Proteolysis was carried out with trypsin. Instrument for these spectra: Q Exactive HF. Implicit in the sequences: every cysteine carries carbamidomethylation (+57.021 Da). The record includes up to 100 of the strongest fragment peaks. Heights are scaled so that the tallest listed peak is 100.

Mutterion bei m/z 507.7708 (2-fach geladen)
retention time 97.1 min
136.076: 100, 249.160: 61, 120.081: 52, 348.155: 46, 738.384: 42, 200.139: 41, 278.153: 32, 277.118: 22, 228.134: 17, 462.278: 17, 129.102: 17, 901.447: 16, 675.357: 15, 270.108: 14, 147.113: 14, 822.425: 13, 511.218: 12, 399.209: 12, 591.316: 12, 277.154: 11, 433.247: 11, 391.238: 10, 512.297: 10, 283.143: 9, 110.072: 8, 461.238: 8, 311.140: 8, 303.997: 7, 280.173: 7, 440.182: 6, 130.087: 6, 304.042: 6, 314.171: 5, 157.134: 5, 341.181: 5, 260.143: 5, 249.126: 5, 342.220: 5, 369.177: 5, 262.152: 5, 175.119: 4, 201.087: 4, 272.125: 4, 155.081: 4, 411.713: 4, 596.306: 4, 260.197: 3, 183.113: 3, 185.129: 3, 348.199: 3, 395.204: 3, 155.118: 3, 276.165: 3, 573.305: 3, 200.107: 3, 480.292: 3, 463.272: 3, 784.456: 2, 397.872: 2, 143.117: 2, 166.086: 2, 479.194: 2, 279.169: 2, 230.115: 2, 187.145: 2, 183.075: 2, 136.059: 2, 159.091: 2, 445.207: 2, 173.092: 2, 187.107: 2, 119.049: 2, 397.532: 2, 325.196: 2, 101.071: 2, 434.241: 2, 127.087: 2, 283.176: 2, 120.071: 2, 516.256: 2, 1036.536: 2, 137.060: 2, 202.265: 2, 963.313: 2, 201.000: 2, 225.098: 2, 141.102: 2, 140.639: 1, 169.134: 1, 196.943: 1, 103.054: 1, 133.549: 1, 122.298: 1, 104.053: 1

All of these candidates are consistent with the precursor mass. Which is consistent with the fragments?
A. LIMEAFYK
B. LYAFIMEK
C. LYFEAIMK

C fits best. Ion types: b and y; matched: 2 for A, 4 for B and 8 for C.

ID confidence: high
Fragment assignments:
147.113: y1
278.153: y2
391.238: y3
462.278: y4
591.316: y5
738.384: y6
901.447: y7
277.154: b2
129.102: y1-H2O
130.087: y1-NH3
260.143: y2-H2O
573.305: y5-H2O
249.160: a2
157.134: int. AI-CO
173.092: int. EA-CO
183.075: int. EA-H2O
185.129: int. AI
201.087: int. EA
277.118: int. FE
283.143: int. YF-CO
311.140: int. YF
314.171: int. EAI
348.155: int. FEA
440.182: int. YFE
461.238: int. FEAI
511.218: int. YFEA
104.053: imm. M
120.081: imm. F
136.076: imm. Y